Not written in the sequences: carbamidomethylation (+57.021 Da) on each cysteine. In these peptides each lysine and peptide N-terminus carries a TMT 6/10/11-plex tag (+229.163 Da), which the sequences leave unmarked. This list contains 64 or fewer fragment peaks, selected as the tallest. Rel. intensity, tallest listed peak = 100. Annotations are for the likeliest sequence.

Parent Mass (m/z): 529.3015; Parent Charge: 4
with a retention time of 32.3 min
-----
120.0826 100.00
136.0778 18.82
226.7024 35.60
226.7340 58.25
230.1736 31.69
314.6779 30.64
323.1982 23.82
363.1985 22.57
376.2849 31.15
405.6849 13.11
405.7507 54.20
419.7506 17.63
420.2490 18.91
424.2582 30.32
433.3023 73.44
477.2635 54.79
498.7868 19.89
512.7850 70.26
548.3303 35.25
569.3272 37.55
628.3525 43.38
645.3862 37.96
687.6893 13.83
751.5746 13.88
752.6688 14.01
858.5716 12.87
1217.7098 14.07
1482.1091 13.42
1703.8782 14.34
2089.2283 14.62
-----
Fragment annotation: 120.0826 = Imm-F; 230.1736 = cleaved tag; 314.6779 = b4 2+; 323.1982 = y4 2+; 376.2849 = y1; 419.7506 = b6 2+; 420.2490 = b6 2+ 13C; 424.2582 = b2; 433.3023 = y2; 477.2635 = b7 2+; 512.7850 = b8 2+; 548.3303 = y3; 569.3272 = b9 2+; 628.3525 = b4; 645.3862 = y4
What it could be:
1. GHFGPIN[Deamidated]ALAFNPDGK: probable
Matched intensity: 66%
Measured neutral mass: 2113.177 Da

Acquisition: The sample material stems from Arabidopsis thaliana. Experimental condition: material: whole seedlings. Digestion protease: trypsin. Which instrument and fragmentation? Q Exactive and HCD.